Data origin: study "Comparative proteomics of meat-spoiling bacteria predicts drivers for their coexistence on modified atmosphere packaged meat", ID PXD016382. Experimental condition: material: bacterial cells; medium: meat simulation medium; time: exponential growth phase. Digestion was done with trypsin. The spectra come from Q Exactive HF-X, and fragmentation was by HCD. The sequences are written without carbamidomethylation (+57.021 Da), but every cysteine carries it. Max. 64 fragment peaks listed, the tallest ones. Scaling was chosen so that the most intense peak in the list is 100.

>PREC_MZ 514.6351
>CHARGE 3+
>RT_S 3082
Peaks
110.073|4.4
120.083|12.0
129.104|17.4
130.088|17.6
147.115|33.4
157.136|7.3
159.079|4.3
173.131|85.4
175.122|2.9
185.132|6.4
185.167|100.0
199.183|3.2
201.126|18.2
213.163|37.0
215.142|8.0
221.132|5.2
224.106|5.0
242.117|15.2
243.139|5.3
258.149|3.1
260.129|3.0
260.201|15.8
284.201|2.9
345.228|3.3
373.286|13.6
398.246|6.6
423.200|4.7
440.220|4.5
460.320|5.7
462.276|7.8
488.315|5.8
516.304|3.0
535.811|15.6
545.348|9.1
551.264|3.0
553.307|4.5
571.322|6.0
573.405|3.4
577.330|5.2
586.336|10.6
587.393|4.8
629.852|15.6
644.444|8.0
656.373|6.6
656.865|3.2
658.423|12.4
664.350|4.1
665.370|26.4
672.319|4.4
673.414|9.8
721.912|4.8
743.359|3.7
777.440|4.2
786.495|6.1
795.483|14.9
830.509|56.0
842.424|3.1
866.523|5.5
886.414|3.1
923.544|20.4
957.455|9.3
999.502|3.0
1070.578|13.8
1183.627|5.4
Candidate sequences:
#1 VLASTFGAHAVDLLK: 99%
Modifications: none
Molecular formula: C71H116N18O20
Error: +14.3 ppm
Share of listed intensity explained: 57%
Backbone bonds with an ion: 13 of 14
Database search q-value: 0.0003
Order not shown by the fragments: A10-V11
What each peak is: 185.17 is a_2, 213.16 is b_2, 147.12 is y_1, 665.37 is y_13(2+), 923.54 is y_9, 130.09 is y_1-NH3, 129.10 is y_1-H2O, 260.20 is y_2, 629.85 is y_12(2+), 535.81 is y_10(2+), 242.12 is internal AST-H2O, 795.48 is y_7, 373.29 is y_3, 658.42 is y_6, 120.08 is imm. F, 586.34 is y_11(2+), 462.28 is y_9(2+), 157.14 is internal LA-CO, 398.25 is y_7(2+), 185.13 is internal LA, 488.32 is y_4, 866.52 is y_8, 577.33 is y_11-H2O(2+), 721.91 is y_14(2+), 110.07 is imm. H, 159.08 is internal AS, 260.13 is internal AST, 284.20 is b_3